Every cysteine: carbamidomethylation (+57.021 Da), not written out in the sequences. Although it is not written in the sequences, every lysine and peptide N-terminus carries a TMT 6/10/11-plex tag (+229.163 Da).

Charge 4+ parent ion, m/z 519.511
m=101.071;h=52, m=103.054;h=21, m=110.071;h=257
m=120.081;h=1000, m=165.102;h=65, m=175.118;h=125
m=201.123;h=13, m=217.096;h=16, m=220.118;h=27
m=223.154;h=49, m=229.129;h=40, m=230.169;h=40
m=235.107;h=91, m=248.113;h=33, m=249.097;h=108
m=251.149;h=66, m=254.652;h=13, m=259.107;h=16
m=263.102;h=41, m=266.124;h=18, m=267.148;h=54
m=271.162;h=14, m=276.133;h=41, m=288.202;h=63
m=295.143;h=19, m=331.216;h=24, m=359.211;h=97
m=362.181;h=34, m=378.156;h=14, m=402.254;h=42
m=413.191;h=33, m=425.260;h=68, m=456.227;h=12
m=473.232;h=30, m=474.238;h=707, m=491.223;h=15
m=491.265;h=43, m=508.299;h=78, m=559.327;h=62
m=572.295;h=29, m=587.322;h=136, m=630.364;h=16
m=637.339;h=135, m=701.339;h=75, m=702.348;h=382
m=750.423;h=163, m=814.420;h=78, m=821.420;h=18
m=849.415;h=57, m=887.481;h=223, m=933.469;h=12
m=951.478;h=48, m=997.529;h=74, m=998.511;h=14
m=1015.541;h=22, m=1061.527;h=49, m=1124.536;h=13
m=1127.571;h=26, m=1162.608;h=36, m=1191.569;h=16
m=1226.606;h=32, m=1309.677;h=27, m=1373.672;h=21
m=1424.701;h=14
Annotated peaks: 175.118 y1; 288.202 y2; 425.260 y3; 572.295 y4; 701.339 y5; 814.420 y6; 951.478 y7; 1226.606 y9; 1373.672 y10; 359.211 b1; 474.238 b2; 587.322 b3; 702.348 b4; 849.415 b5; 1124.536 b7; 508.299 y4-CH4SO; 637.339 y5-CH4SO; 750.423 y6-CH4SO; 887.481 y7-CH4SO; 933.469 y7-H2O; 1015.541 y8-CH4SO; 1061.527 y8-H2O; 1162.608 y9-CH4SO; 1309.677 y10-CH4SO; 1424.701 y11-CH4SO; 456.227 b2-H2O; 331.216 a1; 559.327 a3; 821.420 a5; 223.154 int(HL-CO); 235.107 int(DF-CO); 251.149 int(HL); 263.102 int(DF); 266.124 int(QH); 267.148 int(FF-CO); 276.133 int(FQ); 295.143 int(FF); 413.191 int(FQH); 101.071 Imm-Q; 110.071 Imm-H; 120.081 Imm-F; 230.169 cleaved tag
Possible sequences:
1) EDIDFFQHLEM(+15.99)HLR | high
Modifications: oxidation on M11; Explained intensity: 87%; Bonds covered: 12 of 13; Protein: Splicing factor 3B subunit 3 (NEMVEDRAFT_v1g238290, A7RHF3); Protein positions: 1106-1119; Protein's organism: Nematostella vectensis; Observed mass: 2074.015 Da

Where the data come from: Taxonomy: Nematostella vectensis. Recorded for this sample: material: decellularized mesoglea (extracellular matrix). The protein sample was treated with trypsin for digestion. Instrument used: Q Exactive.